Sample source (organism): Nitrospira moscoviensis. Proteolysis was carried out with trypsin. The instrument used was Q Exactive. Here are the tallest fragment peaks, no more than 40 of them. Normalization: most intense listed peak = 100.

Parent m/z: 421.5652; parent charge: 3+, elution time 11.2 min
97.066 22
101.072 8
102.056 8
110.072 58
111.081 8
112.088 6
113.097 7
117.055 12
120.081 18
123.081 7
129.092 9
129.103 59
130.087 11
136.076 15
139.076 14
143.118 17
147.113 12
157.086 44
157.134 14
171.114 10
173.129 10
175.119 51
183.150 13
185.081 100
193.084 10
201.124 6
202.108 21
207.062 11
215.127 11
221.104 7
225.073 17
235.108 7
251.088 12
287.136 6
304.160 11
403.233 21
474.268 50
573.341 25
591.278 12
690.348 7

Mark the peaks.
175.119 = y1 +R | 304.160 = y2 +E | 403.233 = y3 +V | 474.268 = y4 +A | 573.341 = y5 +V | 591.278 = b5 | 690.348 = b6 +V | 287.136 = y2-NH3 | 102.056 = immonium E | 112.088 = immonium R-NH3

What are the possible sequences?
#1 M(+15.99)DKTVVVAVER, probability 0.99

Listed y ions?
y1, y2, y3, y4 and y5.

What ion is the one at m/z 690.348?
m/z 690.348: b6, the first 6 residues (MDKTVV), charge 1+.

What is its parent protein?
Small ribosomal subunit protein uS17 (rpsQ, A0A0K2G9L5), residues 19 to 29.

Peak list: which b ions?
b5 and b6.